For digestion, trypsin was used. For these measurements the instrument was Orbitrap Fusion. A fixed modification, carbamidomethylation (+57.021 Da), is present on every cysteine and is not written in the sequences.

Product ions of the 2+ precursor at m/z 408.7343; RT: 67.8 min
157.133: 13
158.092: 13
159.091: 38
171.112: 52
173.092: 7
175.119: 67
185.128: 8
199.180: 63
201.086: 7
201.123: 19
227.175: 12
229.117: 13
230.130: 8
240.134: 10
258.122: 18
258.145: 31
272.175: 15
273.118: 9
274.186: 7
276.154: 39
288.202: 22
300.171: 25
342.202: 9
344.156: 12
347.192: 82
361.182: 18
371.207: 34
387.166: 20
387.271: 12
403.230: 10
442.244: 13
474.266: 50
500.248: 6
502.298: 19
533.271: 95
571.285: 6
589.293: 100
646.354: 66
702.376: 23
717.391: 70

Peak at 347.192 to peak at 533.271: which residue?
Taking the difference yields 186.079, in agreement with tryptophan (W), residue mass 186.079.

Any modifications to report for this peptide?
No, there is none to report.

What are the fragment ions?
533.271  y(4)
347.192  y(3)
717.391  y(6)
646.354  y(5)
171.112  b(2)
276.154  y(2)
159.091  Imm-W
371.207  int(AIW)
258.145  y(2)-H2O
300.171  int(IW)
387.166  int(WAE)
258.122  int(WA)
272.175  int(IW-CO)
442.244  int(AIWA)
157.133  int(AI-CO)
230.130  int(WA-CO)
185.128  int(AI)
201.086  int(AE)
173.092  int(AE-CO)
500.248  int(IWAE)

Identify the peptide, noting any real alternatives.
- VAIWAEK: 95%

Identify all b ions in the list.
b2.

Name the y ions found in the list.
y2, y3, y4, y5 and y6.